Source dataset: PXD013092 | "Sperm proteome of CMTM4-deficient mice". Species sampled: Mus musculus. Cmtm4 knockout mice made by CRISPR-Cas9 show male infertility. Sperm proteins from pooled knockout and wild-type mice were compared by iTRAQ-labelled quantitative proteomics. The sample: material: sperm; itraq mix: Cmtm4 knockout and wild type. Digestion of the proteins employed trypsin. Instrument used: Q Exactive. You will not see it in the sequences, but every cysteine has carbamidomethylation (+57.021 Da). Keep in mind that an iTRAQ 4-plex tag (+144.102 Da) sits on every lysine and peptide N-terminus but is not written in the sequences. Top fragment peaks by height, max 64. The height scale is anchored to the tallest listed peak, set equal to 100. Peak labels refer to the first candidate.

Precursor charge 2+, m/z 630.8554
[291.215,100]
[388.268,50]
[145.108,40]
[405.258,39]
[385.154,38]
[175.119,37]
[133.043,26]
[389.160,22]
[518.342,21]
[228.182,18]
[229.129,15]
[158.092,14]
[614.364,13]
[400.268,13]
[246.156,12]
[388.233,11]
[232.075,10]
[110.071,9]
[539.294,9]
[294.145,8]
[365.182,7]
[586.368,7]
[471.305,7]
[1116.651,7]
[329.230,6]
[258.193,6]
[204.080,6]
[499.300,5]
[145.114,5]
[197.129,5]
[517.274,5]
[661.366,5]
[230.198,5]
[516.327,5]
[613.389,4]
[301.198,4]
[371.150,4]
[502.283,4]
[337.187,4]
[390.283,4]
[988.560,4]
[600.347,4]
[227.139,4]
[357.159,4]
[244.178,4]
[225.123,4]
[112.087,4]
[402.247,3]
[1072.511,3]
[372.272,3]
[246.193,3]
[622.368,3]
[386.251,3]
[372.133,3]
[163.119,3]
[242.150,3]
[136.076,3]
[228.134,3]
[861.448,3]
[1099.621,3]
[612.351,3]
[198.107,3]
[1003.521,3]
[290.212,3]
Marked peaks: 145.108 cleaved tag, 230.198 a1, 258.193 b1, 291.215 y1, 329.230 b2, 372.272 a3, 388.268 y2, 400.268 b3, 471.305 b4, 499.300 y3-H2O, 600.347 b5, 661.366 y5, 861.448 y7, 1003.521 y9
Potential peptides: {"LAAAEGSEPK": "99%"}
Elemental formula: C49[13C]6H93N13[15N]2O18 | Intensity explained: 36% | Cleavages seen: 7 of 9 | Precursor neutral mass: 1259.696 Da | Residues the ladder does not order: G6-E8